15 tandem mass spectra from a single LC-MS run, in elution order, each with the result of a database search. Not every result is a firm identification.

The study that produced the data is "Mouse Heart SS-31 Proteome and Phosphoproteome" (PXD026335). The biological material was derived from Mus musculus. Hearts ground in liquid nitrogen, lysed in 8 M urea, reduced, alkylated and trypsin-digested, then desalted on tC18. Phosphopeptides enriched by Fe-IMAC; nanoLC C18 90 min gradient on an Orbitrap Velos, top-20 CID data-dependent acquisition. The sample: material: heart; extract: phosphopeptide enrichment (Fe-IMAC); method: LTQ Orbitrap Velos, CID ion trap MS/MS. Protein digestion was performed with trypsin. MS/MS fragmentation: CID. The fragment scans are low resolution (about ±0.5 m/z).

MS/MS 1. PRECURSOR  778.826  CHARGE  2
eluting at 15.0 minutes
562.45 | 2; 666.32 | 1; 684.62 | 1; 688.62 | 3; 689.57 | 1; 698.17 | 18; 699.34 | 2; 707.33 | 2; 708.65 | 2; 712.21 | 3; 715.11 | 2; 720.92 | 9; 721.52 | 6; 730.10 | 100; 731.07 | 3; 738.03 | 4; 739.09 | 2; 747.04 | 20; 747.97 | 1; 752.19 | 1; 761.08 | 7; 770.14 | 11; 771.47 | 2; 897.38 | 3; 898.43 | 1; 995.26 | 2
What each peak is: prec-H3PO4 2+ 730.10, prec-H2O 2+ 770.14, b8-H3PO4 688.62, y9-H3PO4 897.38, y13 2+ 715.11, b8-H3PO4 isotope 689.57, y9-H3PO4 isotope 898.43
Peptide: AGFGTKGS(ph)SSSM(ox)TSR - 0.40; alternatively AGFGTKGSSS(ph)SM(ox)TSR - 0.10; alternatively AGFGTKGSS(ph)SSM(ox)TSR - 0.10; alternatively AGFGTKGSSSSM(ox)TS(ph)R - 0.10; alternatively something else - 0.30
Neutral mass: 1555.637 Da

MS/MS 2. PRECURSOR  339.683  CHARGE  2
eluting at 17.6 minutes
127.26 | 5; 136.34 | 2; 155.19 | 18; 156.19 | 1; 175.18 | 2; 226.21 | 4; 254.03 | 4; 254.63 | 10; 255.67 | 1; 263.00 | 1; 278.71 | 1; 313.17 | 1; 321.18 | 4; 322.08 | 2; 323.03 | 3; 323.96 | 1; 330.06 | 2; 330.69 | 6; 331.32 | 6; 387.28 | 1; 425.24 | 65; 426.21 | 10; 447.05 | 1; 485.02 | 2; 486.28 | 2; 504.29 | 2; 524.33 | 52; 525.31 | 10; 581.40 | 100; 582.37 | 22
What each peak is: no assignments
Peptide: none found
Neutral mass: 677.351 Da

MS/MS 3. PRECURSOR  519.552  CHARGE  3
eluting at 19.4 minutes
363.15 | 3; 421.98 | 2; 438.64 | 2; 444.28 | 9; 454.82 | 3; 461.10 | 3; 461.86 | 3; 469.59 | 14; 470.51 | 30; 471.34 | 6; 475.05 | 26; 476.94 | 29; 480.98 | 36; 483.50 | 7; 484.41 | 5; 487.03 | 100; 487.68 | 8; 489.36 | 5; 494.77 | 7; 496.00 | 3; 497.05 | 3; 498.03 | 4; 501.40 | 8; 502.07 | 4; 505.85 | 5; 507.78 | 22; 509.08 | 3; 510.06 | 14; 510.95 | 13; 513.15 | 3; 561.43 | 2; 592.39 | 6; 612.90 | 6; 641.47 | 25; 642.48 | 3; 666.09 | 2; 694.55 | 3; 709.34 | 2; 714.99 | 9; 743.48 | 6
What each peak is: prec-H3PO4 3+ 487.03, b10 2+ 480.98, y13 3+ 476.94, y12 2+ 641.47, y8 2+ 469.59, y4 510.06, y13 2+ 714.99, y14 2+ 743.48, y11 2+ 612.90, y3 363.15
Peptide: AGFGTKGS(ph)SSSM(ox)TSR - 0.25; alternatively AGFGTKGSS(ph)SSM(ox)TSR - 0.25; alternatively AGFGTKGSSS(ph)SM(ox)TSR - 0.20; alternatively AGFGTKGSSSS(ph)M(ox)TSR - 0.20
Protein match: Desmin (Des, P31001) | Neutral mass: 1555.634 Da

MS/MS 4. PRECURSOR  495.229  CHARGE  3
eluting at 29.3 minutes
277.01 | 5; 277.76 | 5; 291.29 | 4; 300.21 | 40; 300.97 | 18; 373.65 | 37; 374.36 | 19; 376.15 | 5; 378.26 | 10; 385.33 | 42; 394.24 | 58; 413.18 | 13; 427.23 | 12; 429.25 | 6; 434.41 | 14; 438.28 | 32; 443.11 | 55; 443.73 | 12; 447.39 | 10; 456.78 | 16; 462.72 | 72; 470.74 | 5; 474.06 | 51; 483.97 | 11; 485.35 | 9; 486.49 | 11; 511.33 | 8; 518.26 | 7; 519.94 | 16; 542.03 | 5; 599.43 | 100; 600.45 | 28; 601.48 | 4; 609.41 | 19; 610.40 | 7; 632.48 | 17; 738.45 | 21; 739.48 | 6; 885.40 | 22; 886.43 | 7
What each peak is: y5 599.43, prec-H3PO4 3+ 462.72, b7-H3PO4 2+ 394.24, b8-H3PO4 2+ or b7 2+ 443.11, y5 2+ 300.21, y6 2+ 373.65, y7 2+ 438.28, y5 isotope 600.45, b7 885.40, b6 738.45, b5 609.41, y3 374.36, b7-H2O 2+ 434.41, b3-NH3 378.26, y4-NH3 485.35, b5-H3PO4 511.33, b5 isotope 610.40, b7 isotope 886.43, y7-H2O 2+ 429.25, b6 isotope 739.48
Peptide: RAS(ph)TIEM(ox)PQQAR - 0.70; alternatively RAST(ph)IEM(ox)PQQAR - 0.20
Protein match: Phospholamban (Pln, P61014) | Neutral mass: 1482.665 Da

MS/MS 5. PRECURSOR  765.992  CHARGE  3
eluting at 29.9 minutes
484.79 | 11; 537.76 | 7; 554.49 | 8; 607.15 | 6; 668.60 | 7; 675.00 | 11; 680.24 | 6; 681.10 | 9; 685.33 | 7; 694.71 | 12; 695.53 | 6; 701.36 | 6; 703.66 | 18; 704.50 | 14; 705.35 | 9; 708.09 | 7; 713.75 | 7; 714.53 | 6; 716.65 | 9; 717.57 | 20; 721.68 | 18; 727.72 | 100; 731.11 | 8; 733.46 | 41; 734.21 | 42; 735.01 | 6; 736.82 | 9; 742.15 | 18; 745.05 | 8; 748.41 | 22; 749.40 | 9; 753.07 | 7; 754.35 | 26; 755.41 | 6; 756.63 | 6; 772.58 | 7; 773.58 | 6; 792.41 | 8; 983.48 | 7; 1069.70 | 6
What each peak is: prec-H3PO4 3+ 733.46, y13 2+ 703.66, y9 2+ 484.79, b8-H3PO4 792.41, b18 2+ 983.48, b10 2+ 537.76, y6 685.33, y19 2+ 1069.70
Peptide: ASSSYRGT(ph)PSSS(ph)PVSPQESPK - 0.15; alternatively ASSSYRGTPSSS(ph)PVS(ph)PQESPK - 0.10; alternatively ASSSYRGTPS(ph)SS(ph)PVSPQESPK - 0.10; alternatively ASSSYRGT(ph)PSSSPVS(ph)PQESPK - 0.05; alternatively something else - 0.60
Neutral mass: 2294.954 Da

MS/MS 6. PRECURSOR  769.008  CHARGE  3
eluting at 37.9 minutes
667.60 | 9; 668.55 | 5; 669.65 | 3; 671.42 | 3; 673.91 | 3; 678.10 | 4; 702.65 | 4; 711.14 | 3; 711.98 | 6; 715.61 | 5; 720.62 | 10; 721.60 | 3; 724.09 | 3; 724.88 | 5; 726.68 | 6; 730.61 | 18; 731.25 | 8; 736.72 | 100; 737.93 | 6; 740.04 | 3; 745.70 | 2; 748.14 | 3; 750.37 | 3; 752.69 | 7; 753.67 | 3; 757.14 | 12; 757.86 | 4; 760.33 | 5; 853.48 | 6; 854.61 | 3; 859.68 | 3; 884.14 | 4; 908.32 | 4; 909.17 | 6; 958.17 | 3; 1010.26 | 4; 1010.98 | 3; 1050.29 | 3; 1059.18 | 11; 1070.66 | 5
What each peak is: prec-H3PO4 3+ 736.72, y20 2+ 1059.18, y6 or y12 2+ 667.60, y8 853.48, b11 1070.66, b14-H3PO4 2+ 678.10, y8 isotope 854.61
Peptide: TSSDVSLHGSVS(ph)SQSVQM(ox)SASK - 0.25; alternatively TSSDVSLHGSVSS(ph)QSVQM(ox)SASK - 0.20; alternatively TSSDVSLHGS(ph)VSSQSVQM(ox)SASK - 0.15; alternatively TSSDVS(ph)LHGSVSSQSVQM(ox)SASK - 0.10; alternatively something else - 0.30
Neutral mass: 2304.002 Da

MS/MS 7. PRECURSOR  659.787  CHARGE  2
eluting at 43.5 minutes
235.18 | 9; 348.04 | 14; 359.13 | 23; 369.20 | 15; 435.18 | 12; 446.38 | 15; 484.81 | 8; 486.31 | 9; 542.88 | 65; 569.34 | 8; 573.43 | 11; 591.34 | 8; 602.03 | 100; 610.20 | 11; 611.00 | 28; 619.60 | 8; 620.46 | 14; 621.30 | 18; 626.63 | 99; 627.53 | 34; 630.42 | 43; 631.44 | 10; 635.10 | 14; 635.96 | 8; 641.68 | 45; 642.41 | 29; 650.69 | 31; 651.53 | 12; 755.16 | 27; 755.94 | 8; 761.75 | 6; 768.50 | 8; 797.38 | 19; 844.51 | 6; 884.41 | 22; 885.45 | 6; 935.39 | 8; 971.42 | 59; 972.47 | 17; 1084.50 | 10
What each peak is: y10 2+ 542.88, y9 971.42, y6 630.42, prec-H2O 2+ 650.69, prec-H3PO4 2+ 611.00, y3 359.13, y8 884.41, y7 797.38, y9 isotope 972.47, y4 446.38, b3 348.04, b4 435.18, y10 1084.50, y6 isotope 631.44, b2 235.18, y9 2+ 486.31, b7-H2O 768.50, b6-H3PO4 591.34, y8 isotope 885.45
Peptide: SFISSS(ph)PSSPSR - 0.95
Mods: phosphorylation on S6 | Calculated mass: 1317.5602 Da | Protein match: Sorbin and SH3 domain-containing protein 2 (Sorbs2, Q3UTJ2) | Neutral mass: 1317.559 Da | Order not fixed by the main ion series: S1-F2, P7-S8, P10-R12

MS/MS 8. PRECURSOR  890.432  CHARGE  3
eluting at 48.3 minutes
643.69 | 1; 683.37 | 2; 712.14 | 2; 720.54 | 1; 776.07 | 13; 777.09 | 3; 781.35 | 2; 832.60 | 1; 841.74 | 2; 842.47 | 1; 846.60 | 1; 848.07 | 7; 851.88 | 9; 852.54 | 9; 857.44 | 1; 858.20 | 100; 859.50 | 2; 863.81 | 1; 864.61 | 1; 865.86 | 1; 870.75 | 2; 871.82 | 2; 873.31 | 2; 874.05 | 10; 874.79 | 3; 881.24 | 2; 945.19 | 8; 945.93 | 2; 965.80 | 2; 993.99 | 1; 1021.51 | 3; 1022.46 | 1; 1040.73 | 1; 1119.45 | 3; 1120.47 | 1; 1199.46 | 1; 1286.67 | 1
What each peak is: prec-H3PO4 3+ 858.20, b14 2+ or y14-H2O 2+ 776.07, b17 2+ 945.19, y10-H3PO4 1021.51, y10 1119.45, b16 2+ 881.24, y7 781.35, b13 2+ 712.14, y10 isotope 1120.47, y12-H3PO4 1286.67
Peptide: (pyro)-QGHREPVQGEIAHQPLQPTGPSS(ph)R - 0.40; alternatively (pyro)-QGHREPVQGEIAHQPLQPTGPS(ph)SR - 0.35; alternatively (pyro)-QGHREPVQGEIAHQPLQPT(ph)GPSSR - 0.15
Protein match: Histidine-rich calcium-binding protein (Hrc, Q9WVE4) | Neutral mass: 2668.274 Da

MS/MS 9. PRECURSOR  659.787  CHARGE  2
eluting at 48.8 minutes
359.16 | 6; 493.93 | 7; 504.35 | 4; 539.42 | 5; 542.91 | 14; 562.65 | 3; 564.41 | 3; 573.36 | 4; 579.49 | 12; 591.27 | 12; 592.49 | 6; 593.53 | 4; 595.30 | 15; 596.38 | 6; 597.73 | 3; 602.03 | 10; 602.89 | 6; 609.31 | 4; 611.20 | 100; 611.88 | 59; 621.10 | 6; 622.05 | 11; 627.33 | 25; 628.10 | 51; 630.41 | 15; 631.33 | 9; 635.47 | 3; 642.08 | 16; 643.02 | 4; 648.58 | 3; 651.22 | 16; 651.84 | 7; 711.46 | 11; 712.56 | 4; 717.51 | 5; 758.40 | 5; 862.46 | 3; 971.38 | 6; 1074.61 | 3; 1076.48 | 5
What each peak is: prec-H3PO4 2+ 611.20, y6 630.41, y10 2+ 542.91, b6-H3PO4 591.27, b5 602.03, y10-H3PO4 2+ 493.93, y3 359.16, y9 971.38, y7 717.51, a7 758.40, b5-H3PO4 504.35, b9-H3PO4 862.46
Peptide: SFIS(ph)SSPSSPSR - 0.40; alternatively SFISS(ph)SPSSPSR - 0.35; alternatively SFISSSPSS(ph)PSR - 0.10; alternatively SFISSS(ph)PSSPSR - 0.05; alternatively something else - 0.10
Protein match: Sorbin and SH3 domain-containing protein 2 (Sorbs2, Q3UTJ2) | Neutral mass: 1317.559 Da

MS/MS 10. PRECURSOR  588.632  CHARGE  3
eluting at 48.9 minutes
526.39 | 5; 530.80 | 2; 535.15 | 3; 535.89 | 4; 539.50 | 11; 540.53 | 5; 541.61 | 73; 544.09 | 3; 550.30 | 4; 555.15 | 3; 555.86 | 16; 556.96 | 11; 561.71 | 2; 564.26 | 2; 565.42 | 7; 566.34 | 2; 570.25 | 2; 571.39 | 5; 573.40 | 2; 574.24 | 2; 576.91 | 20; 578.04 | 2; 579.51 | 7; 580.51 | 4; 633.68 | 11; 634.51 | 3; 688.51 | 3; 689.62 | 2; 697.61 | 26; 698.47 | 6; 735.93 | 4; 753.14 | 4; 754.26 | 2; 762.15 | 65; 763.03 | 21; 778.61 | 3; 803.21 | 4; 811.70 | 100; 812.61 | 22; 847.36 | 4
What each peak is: y13 2+ 811.70, y13 3+ or b10-H2O 2+ 541.61, y12 2+ 762.15, y11 2+ 697.61, y9 2+ 576.91, y10 2+ 633.68
Peptide: AAVEQLTEEQKNEFK - 0.95
Mods: none | Calculated mass: 1762.8737 Da | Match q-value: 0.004 | Protein match: Troponin C, slow skeletal and cardiac muscles (Tnnc1, P19123) | Neutral mass: 1762.874 Da | Order not fixed by the main ion series: T7-K15

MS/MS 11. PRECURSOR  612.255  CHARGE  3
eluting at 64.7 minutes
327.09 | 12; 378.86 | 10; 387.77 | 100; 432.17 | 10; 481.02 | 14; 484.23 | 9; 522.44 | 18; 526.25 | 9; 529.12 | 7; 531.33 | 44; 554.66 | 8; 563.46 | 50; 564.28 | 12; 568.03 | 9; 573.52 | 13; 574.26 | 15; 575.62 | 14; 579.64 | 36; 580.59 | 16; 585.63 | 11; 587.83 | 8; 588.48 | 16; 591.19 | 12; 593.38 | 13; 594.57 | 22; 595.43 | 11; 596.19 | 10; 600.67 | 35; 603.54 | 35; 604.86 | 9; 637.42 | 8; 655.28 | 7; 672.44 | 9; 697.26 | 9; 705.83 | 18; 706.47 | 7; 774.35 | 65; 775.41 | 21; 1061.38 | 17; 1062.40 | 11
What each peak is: y6 2+ or b7 2+ 387.77, y6 or b7 774.35, y4 563.46, y9 2+ or b10 2+ 531.33, prec-H3PO4 3+ 579.64, b10-H2O 2+ or y9-H2O 2+ 522.44, y12 2+ 705.83, y9 or b10 1061.38, y8 2+ 481.02, b4-H3PO4 327.09, y4 isotope 564.28, y3 432.17, b5 526.25, y10 2+ 604.86, b12-H3PO4 2+ 587.83, y11 2+ 655.28, b6-H3PO4 529.12
Peptide: AS(ph)SVTTFTGEPNMC(cam)PR - 0.60; alternatively ASS(ph)VTTFTGEPNMC(cam)PR - 0.30
Protein match: Cysteine-rich protein 2 (Crip2, Q9DCT8) | Neutral mass: 1833.743 Da

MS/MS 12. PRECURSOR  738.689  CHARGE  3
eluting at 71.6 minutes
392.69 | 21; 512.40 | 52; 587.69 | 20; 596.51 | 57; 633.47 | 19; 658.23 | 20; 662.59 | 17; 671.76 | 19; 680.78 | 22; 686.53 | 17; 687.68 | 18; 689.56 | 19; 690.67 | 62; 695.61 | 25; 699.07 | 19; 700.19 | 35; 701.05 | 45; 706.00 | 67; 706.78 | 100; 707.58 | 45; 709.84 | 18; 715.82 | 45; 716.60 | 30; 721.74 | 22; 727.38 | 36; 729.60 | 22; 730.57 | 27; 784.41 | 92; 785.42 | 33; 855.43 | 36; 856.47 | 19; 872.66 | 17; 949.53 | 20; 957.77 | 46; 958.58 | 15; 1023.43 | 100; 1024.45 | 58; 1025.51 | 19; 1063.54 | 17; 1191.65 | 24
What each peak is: y9 1023.43, y6 784.41, prec-H3PO4 3+ 706.00, y9 isotope 1024.45, b11 2+ 596.51, y9 2+ 512.40, y17 2+ 957.77, b14 2+ 715.82, y7 855.43, y6 isotope 785.42, b11 1191.65, b9 949.53, y7 isotope 856.47, y11 2+ 633.47, b17-H3PO4 2+ 872.66, b10 1063.54
Peptide: TAKPFLGSM(ox)NQPAAPFS(ph)PTR - 0.95
Mods: oxidation on M9 and phosphorylation on S17 | Calculated mass: 2213.0340 Da | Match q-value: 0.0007 | Protein match: Synaptopodin-2 (Synpo2, Q91YE8) | Neutral mass: 2213.045 Da | Order not fixed by the main ion series: T1-K3, P4-M9, P12-A13, P15-R20

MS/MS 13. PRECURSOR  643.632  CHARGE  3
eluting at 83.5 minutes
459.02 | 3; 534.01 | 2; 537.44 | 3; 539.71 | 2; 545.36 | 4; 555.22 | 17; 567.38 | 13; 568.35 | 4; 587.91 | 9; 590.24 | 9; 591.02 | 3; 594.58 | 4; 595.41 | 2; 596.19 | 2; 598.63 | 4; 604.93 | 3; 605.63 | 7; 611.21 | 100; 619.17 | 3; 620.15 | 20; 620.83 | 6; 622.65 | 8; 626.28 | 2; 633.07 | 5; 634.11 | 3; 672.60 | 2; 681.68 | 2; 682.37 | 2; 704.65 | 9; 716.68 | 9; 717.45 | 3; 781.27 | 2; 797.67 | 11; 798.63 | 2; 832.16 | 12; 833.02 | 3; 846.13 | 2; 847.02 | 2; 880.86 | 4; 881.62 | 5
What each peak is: prec-H3PO4 3+ 611.21, y15 3+ 620.15, b10 2+ or y14-H3PO4 3+ 555.22, y14-H3PO4 2+ 832.16, y13 2+ 797.67, y12 2+ 704.65, y14 3+ 587.91, y10 2+ 590.24, y4 545.36
Peptide: APS(ph)WIDTGLSEM(ox)RLEK - 0.75; alternatively something else - 0.25
Neutral mass: 1927.874 Da

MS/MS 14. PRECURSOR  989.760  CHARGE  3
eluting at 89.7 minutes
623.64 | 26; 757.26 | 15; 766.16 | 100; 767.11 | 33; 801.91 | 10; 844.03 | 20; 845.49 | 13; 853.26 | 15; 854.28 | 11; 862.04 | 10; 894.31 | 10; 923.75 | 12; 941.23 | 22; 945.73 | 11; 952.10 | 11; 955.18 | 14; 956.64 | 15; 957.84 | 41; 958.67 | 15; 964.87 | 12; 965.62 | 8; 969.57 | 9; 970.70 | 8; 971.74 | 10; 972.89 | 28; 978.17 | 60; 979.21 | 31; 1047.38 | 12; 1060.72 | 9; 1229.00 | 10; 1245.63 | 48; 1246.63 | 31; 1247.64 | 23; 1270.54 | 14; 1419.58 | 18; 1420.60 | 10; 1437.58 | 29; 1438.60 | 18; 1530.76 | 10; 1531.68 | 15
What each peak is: no assignments
Peptide: unknown
Neutral mass: 2966.258 Da

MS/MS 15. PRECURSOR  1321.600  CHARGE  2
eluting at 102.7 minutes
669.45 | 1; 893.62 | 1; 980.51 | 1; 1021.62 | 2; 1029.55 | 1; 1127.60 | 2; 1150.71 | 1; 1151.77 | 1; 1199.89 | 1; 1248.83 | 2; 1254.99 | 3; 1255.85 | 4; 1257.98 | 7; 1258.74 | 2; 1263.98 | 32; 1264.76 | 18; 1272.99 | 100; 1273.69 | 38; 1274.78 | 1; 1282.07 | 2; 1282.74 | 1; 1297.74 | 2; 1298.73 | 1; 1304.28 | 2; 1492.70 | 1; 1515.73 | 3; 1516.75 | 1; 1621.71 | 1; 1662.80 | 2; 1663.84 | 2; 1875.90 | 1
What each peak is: prec-H3PO4 2+ 1272.99, y12 1515.73, y13 1662.80, y10 1297.74, y13 isotope 1663.84, y8 1021.62, b10 1127.60, y12 isotope 1516.75, y7 893.62, b10-H3PO4 1029.55, y10 isotope 1298.73, b9 980.51, b13 1492.70, b14 1621.71, b7-H3PO4 669.45, y9 1150.71
Peptide: RIEGGSS(ph)NVFSMFEQTQIQEFK - 0.50; alternatively RIEGGS(ph)SNVFSMFEQTQIQEFK - 0.40
Neutral mass: 2641.185 Da